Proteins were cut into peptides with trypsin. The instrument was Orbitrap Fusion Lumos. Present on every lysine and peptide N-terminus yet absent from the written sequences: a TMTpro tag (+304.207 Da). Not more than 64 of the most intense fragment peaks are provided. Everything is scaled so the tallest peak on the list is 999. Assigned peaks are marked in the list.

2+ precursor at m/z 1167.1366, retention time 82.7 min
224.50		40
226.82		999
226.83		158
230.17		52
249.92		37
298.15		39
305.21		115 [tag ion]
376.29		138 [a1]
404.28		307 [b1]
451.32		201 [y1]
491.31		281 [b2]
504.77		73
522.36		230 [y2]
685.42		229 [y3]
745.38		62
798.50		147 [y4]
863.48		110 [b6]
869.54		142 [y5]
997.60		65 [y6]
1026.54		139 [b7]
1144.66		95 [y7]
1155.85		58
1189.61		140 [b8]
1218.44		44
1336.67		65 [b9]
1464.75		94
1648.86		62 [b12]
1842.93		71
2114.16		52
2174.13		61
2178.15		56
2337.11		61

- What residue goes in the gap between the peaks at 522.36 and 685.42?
  For a gap of 163.06, the match is tyrosine (Y), with residue mass 163.06.

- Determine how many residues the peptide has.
  15 residues.

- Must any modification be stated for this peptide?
  No.

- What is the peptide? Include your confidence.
  VSPTSSYYFQALYAK, secure

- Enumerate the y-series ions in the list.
  y1, y2, y3, y4, y5, y6 and y7.

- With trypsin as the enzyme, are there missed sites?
  There are none.

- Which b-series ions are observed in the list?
  b1, b2, b6, b7, b8, b9 and b12.

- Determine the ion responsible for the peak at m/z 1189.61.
  m/z 1189.61 is identified as b8, representing the first 8 residues (VSPTSSYY), charge 1+.